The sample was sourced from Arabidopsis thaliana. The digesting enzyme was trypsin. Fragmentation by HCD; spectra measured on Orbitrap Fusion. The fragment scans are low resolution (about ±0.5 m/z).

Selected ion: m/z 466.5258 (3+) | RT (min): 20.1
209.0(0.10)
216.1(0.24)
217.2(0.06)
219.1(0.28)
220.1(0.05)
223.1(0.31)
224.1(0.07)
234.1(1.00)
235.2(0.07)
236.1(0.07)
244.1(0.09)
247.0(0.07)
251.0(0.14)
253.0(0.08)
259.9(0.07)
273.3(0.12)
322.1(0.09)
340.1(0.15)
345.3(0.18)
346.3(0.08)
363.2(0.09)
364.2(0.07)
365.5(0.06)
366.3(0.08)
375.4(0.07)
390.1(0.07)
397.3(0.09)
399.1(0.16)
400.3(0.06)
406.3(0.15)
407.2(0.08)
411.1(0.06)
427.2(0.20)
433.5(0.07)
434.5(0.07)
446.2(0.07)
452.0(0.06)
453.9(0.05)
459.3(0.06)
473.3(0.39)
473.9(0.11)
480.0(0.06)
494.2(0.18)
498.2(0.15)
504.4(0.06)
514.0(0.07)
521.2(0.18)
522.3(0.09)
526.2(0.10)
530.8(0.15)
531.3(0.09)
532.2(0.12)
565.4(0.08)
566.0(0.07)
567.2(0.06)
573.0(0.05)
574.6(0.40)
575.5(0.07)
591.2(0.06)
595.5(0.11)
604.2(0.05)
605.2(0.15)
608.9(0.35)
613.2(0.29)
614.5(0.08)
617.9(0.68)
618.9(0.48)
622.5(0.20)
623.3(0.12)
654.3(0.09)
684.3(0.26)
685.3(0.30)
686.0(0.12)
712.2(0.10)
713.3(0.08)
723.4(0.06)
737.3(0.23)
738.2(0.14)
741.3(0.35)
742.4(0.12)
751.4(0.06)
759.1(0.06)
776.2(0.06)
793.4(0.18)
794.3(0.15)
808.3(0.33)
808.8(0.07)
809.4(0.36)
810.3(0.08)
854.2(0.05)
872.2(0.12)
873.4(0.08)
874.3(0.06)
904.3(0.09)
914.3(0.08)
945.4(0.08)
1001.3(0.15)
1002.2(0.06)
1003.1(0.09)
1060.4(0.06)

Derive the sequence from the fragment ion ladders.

Precursor m/z 466.5258 at 3+ works out to 1396.556 Da neutral mass.

Reading the y ions from the C-terminus, with water plus a proton (19.018) as the start:
y2 234.1: +215.1 = tentatively K/Q + S, or N + T, order unknown
y3 363.2: +129.1 = E
y4 494.2: +131.0 = M
y6 737.3: +243.1 = tentatively D + K/Q, or E + N, or G + W, or R + S, order unknown
y7 808.3: +71.0 = A
y8 945.4: +137.1 = H
y9 1060.4: +115.0 = D
Taking the last y ion from MH+ leaves 337.2 = an unread stretch

b series, N-terminal end first, starting from the mass of a proton (1.007):
b2 251.0: +250.0 = tentatively C + F, or C + M(+15.99), or H + L/I, or S + Y, order unknown
b? 776.2: +525.2 = an unread stretch
b? 904.3: +128.1 = K/Q

Between the cleavages of b 251.0 and y 1060.4, by the precursor mass: 87.2 = S
Between the cleavages of b 776.2 and y 737.3, by the precursor mass: 114.9 = D

That gives [250.0 Da]SDHAD(K/Q)ME[215.1 Da]; these steps do not settle the rest.

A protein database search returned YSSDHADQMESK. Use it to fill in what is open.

250.0 Da is YS, whose residues add up to 250.095.
215.1 Da is SK, whose residues add up to 215.127.
Whole peptide: calculated 1396.557 Da, measured 1396.556.

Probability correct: 99%
Fragment matches: y2 234.1, y11(2+) 617.9, y10(2+) 574.6, y8(2+) 473.3, y11-H2O(2+) 608.9, y7 808.3, a2 223.1, y2-H2O 216.1, y6 737.3, y4 494.2, y9(2+) 530.8, y6 M+1 738.2, b2 251.0, b8 904.3, y3 363.2, b6-H2O(2+) 322.1, y8 945.4, y9 1060.4, b7 776.2